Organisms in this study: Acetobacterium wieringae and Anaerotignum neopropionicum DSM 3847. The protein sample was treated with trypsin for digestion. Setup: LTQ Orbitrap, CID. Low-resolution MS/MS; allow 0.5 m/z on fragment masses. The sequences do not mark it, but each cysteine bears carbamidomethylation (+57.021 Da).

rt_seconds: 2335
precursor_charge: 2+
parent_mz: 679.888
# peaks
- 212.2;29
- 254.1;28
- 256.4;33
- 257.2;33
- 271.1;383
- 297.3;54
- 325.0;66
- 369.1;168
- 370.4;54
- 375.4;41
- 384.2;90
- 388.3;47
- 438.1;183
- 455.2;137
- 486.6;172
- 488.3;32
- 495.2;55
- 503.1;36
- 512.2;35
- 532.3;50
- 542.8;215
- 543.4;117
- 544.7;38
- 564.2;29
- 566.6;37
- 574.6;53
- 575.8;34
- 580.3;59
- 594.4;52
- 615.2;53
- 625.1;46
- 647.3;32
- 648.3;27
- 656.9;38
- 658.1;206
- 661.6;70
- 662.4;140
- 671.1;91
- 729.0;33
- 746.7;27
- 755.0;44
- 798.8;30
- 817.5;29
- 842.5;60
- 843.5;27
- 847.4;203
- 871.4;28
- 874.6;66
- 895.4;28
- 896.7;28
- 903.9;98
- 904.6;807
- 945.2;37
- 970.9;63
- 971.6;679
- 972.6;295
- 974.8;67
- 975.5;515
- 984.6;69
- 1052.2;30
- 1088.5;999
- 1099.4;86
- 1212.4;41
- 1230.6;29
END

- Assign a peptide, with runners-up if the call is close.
  NGVLAGYPVLDLK, probability 99%

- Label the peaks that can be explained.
  y3 375.4 | y4 488.3 | y7 847.4 | y8 904.6 | y9 975.5 | y10 1088.5 | y11++ 594.4 | b3 271.1 | b4 384.2 | b5 455.2 | b6 512.2 | b9 871.4 | b10 984.6 | b11 1099.4 | b3-NH3 254.1 | b5-NH3 438.1 | b6-NH3 495.2 | b7-NH3 658.1 | a7 647.3 | precursor-H2O++ 671.1

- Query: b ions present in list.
  b3, b4, b5, b6, b9, b10 and b11.